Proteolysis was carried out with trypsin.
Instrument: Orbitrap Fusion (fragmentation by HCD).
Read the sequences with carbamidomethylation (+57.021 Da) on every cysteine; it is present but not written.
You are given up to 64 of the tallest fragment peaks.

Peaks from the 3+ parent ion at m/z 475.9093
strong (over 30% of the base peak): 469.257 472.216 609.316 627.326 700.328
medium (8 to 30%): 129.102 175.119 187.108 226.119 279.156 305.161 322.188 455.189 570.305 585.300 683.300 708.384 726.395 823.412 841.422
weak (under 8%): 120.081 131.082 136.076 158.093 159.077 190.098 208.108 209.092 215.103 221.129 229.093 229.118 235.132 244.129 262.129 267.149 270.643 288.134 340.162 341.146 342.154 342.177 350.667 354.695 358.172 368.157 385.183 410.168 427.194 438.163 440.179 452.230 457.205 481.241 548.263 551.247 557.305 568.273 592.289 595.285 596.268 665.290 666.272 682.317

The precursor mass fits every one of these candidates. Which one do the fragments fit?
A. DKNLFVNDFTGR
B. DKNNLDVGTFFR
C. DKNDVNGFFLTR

Answer: B (DKNNLDVGTFFR). b and y ions with a match: 4 for A, 14 for B and 3 for C.

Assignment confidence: secure, 98%
Interpreted peaks: 627.326 y5 | 700.328 b6 | 609.316 y5-H2O | 469.257 y3 | 472.216 b4 | 726.395 y6 | 570.305 y4 | 305.161 y2-NH3 | 455.189 b4-NH3 | 175.119 y1 | 322.188 y2 | 841.422 y7 | 708.384 y6-H2O | 683.300 b6-NH3 | 823.412 y7-H2O | 585.300 b5 | 187.108 internal-DV-CO | 226.119 b2-H2O | 568.273 b5-NH3 | 229.093 internal-NN | 244.129 b2 | 457.205 internal-NNLD | 358.172 b3 | 452.230 y3-NH3 | 340.162 b3-H2O | 158.093 y1-NH3 | 342.177 internal-NNL | 350.667 b6++ | 354.695 y6-H2O++ | 229.118 internal-LD | 131.082 internal-GT-CO | 159.077 internal-GT | 341.146 b3-NH3 | 120.081 immonium F | 682.317 b6-H2O | 557.305 a5 | 215.103 internal-DV | 235.132 y3++ | 342.154 b6-NH3++